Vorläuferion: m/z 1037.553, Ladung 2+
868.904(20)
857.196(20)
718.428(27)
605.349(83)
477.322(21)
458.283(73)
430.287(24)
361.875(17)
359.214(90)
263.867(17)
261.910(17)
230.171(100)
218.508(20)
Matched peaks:
tag ion: 230.171
b1: 359.214
a2: 430.287
b2: 458.283
y2: 477.322
b3: 605.349
b4: 718.428
Peptide matches:
1. (+229.16)-EVFISGSFNNWSTK(+229.16), probability 90%
Molecular formula: C90[13C]8H146N20[15N]2O27
Calculated mass: 2073.0937 Da
Explained intensity: 79%
Bond coverage: 5 of 13
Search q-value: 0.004
Neutral mass: 2073.091 Da
Order taken from the database: S5-S12, T13-K14

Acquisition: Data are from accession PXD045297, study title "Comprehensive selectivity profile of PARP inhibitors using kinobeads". The sample was prepared from Homo sapiens. Recorded for this sample: material: lysate mix of HEK293, K-562, HepG2 cells and placenta; method: kinobeads pull-down, TMT labelled. The protease here was trypsin.